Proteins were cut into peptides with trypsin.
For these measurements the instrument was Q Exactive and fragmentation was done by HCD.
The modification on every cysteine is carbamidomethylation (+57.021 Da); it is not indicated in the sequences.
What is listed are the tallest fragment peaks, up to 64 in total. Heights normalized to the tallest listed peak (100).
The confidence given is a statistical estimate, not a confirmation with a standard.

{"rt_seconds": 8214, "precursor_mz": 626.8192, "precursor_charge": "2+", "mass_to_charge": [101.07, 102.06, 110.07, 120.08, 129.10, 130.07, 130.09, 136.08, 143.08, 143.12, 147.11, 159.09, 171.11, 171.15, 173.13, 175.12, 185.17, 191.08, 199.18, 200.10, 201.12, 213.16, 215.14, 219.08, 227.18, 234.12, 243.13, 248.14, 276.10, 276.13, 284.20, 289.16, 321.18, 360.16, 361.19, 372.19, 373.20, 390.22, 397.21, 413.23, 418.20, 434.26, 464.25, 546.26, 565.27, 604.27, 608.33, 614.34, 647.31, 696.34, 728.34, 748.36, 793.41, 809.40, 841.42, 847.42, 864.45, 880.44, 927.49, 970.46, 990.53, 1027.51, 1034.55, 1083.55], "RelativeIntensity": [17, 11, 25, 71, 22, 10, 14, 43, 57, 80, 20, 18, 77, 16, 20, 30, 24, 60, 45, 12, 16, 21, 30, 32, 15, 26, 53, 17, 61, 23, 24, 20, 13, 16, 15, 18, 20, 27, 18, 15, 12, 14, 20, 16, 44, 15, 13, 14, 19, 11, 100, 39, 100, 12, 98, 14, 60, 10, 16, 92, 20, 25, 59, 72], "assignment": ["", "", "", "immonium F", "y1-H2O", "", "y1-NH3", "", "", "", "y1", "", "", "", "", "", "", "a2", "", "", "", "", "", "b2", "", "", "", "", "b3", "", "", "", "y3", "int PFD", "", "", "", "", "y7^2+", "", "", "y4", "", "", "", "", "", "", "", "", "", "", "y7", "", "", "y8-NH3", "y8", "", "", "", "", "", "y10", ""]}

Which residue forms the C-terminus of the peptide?
That is lysine (K).

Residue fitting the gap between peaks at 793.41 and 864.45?
The distance between the peaks is 71.04, which fits the residue mass of alanine (A), 71.04.

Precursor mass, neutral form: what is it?
It comes to 1251.624 Da, via (m/z − 1.00728) × 2.

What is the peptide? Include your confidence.
SMGLAPFDLSSK (highly likely, 90%)

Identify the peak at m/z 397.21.
m/z 397.21 is assigned as y7^2+, that is, the last 7 residues (PFDLSSK), charge 2+.